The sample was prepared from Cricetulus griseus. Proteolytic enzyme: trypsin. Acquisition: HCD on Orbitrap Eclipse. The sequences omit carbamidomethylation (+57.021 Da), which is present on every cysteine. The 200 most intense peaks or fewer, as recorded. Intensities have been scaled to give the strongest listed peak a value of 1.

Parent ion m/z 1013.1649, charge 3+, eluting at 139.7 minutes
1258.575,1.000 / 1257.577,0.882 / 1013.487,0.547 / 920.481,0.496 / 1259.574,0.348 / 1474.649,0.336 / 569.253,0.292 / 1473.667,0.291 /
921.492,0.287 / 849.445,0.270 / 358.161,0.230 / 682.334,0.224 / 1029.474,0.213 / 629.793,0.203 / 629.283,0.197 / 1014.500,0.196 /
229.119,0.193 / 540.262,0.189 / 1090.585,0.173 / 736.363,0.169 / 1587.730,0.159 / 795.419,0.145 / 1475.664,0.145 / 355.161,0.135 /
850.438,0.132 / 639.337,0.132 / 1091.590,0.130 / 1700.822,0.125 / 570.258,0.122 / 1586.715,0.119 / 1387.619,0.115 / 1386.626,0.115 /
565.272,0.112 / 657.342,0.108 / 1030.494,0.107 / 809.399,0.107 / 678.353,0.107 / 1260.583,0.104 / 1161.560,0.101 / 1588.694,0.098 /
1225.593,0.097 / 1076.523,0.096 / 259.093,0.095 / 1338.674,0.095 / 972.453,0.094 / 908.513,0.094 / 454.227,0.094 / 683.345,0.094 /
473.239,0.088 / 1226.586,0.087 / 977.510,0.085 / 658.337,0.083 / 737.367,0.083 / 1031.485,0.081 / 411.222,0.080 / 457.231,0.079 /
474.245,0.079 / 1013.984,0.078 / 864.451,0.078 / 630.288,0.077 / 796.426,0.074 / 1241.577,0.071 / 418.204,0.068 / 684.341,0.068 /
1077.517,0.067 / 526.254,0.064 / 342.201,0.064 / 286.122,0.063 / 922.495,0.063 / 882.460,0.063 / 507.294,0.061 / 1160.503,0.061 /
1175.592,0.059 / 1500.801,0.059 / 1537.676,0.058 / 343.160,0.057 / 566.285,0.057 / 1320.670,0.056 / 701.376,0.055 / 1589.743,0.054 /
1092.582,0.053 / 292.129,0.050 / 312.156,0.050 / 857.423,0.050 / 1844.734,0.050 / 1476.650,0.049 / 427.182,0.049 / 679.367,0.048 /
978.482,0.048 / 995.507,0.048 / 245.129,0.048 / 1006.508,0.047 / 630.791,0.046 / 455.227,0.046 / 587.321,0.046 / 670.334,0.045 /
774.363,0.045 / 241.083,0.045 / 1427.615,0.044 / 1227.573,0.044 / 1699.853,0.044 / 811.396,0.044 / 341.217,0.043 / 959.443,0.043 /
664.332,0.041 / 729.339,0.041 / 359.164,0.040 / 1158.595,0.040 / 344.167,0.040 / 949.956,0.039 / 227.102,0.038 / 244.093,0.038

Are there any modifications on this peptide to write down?
No.

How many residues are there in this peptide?
The peptide has 26 residues.

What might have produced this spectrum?
- VEEVSLPEQVDIIISEPMGYMLFNER	0.99

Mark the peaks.
y_10 13C 1258.58; y_10 1257.58; y_10 13C2 1259.57; internal PEQVD 569.25; y_12 1473.67; b_3 358.16; y_8 1029.47; y_10²⁺ 629.28; b_2 229.12; y_13 13C 1587.73; internal PEQ 355.16; b_6-H2O 639.34; internal PEQVD 13C 570.26; y_13 1586.72; y_11 13C 1387.62; y_11 1386.63; y_4 565.27; b_6 657.34; y_6 809.40; y_5 678.35; y_10 13C3 1260.58; b_11 1225.59; b_12 1338.67; y_7 972.45; internal PEQV 454.23; b_11 13C 1226.59; b_4 457.23; y_3 418.20; b_5-H2O 526.25; internal DII 342.20; internal PMG 286.12; y_9 1160.50; internal QVD 343.16; b_12-H2O 1320.67; internal PEQV 13C 455.23; b_3 13C 359.16

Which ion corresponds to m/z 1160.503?
The peak at m/z 1160.503 belongs to y_9, i.e. the last 9 residues (MGYMLFNER), charge 1+.